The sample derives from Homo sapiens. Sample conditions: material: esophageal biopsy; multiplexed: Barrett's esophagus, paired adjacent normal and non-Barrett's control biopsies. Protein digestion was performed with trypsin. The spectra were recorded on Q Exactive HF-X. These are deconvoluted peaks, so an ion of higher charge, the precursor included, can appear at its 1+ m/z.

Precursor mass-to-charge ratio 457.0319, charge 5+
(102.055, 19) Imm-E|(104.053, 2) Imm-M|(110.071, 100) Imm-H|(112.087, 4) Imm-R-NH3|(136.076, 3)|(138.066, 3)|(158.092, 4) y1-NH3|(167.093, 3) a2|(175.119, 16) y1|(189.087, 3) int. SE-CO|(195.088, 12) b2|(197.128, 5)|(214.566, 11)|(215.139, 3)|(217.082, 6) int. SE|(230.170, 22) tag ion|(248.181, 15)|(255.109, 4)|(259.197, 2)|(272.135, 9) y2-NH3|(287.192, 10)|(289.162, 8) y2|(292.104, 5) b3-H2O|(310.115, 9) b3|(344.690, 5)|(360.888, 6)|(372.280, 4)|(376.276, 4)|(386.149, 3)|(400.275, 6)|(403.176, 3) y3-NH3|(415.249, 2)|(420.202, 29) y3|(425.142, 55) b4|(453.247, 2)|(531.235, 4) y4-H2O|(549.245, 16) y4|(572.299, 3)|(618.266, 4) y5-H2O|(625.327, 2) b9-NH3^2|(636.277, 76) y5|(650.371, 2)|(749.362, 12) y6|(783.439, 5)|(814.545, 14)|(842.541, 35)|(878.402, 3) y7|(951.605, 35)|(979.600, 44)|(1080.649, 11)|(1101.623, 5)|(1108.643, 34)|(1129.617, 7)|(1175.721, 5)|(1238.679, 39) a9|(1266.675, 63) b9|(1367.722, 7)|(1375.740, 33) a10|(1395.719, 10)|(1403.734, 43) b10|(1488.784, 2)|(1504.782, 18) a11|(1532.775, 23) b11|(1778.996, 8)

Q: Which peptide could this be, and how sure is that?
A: HGDDLRNTK(+229.16)HEISEMNR (confident, 99%)

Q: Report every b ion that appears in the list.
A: b2, b3, b4, b9, b10 and b11.

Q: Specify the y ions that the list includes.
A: y1, y2, y3, y4, y5, y6 and y7.

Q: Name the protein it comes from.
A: Keratin, type II cytoskeletal 5 (KRT5, P13647), residues 375 to 391.

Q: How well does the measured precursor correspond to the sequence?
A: The calculated value is m/z 457.0319, and the resulting error is 0.0 ppm.